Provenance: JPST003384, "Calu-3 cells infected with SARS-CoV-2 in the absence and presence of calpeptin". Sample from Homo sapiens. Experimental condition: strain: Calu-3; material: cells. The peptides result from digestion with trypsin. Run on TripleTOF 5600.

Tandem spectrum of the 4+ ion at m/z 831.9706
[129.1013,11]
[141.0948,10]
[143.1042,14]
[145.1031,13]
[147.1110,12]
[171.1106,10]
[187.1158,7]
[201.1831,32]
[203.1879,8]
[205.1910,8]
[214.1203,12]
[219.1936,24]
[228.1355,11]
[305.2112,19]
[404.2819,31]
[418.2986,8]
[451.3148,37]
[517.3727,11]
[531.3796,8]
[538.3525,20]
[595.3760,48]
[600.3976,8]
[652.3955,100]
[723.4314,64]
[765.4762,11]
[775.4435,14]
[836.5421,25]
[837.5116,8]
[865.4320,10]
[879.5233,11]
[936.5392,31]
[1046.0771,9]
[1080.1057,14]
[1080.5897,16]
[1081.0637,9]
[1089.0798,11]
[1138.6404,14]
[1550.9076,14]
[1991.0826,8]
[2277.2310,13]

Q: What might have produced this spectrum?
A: [iTRAQ8plex]-VLTFALSEEVRPQDTVSVIGGVAGGSK[iTRAQ8plex]
Confidence: 0.99

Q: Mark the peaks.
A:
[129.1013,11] [unknown]
[141.0948,10] [unknown]
[143.1042,14] [unknown]
[145.1031,13] [unknown]
[147.1110,12] [unknown]
[171.1106,10] [unknown]
[187.1158,7] [unknown]
[201.1831,32] [unknown]
[203.1879,8] [unknown]
[205.1910,8] [unknown]
[214.1203,12] [internal-GGV]
[219.1936,24] [unknown]
[228.1355,11] [internal-IGG]
[305.2112,19] [tag ion]
[404.2819,31] [b1]
[418.2986,8] [unknown]
[451.3148,37] [y1]
[517.3727,11] [b2]
[531.3796,8] [unknown]
[538.3525,20] [y2]
[595.3760,48] [y3]
[600.3976,8] [b3-18]
[652.3955,100] [y4]
[723.4314,64] [y5]
[765.4762,11] [b4]
[775.4435,14] [b11(2+)]
[836.5421,25] [unknown]
[837.5116,8] [unknown]
[865.4320,10] [unknown]
[879.5233,11] [y7]
[936.5392,31] [y8]
[1046.0771,9] [unknown]
[1080.1057,14] [b17-18(2+)]
[1080.5897,16] [y19(2+)]
[1081.0637,9] [unknown]
[1089.0798,11] [b17(2+)]
[1138.6404,14] [b18(2+)]
[1550.9076,14] [unknown]
[1991.0826,8] [b15]
[2277.2310,13] [unknown]